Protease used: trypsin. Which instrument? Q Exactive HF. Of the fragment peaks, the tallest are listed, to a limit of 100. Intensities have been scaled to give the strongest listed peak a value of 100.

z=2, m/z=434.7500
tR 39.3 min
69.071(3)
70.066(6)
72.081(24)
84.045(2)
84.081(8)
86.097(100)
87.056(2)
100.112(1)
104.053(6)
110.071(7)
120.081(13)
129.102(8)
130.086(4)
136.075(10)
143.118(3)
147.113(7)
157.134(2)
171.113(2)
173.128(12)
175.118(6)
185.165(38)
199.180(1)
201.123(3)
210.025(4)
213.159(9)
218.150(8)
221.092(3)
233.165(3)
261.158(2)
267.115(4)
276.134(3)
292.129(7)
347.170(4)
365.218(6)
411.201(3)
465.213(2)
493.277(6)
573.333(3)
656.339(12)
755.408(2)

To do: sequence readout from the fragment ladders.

The precursor's neutral mass is 867.485 Da, given m/z 434.7500 and charge 2+.

The y series goes from the C-terminus, and its starting value is water plus a proton (19.018):
y1 147.113: +128.095 = K
y2 218.150: +71.037 = A
y3 365.218: +147.068 = F
y 493.277: +128.059 = tentatively Q, or A + G, order unknown
y 656.339: +163.062 = Y
y 755.408: +99.069 = V
Whole peptide (MH+) minus the last y ion: 113.08 = L/I

So far the sequence reads LVY<gap 128.059>FAK, with masses in place of the unread parts. Read L as L or I.

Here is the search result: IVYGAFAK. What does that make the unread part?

128.059: GA, 128.059 by calculation
The whole peptide comes to 867.485 Da, against 867.485 measured.

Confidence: 0.99
Annotated peaks:
  72.08 Imm-V
  84.08 Imm-K-NH3
  86.10 Imm-L/I
  120.08 Imm-F
  129.10 y1-H2O
  130.09 y1-NH3
  136.08 Imm-Y
  147.11 y1
  185.17 a2
  201.12 y2-NH3
  213.16 b2
  218.15 y2
  221.09 internal-YG
  276.13 internal-GAF
  292.13 internal-YGA
  347.17 internal-GAFA
  365.22 y3
  493.28 y5
  656.34 y6
  755.41 y7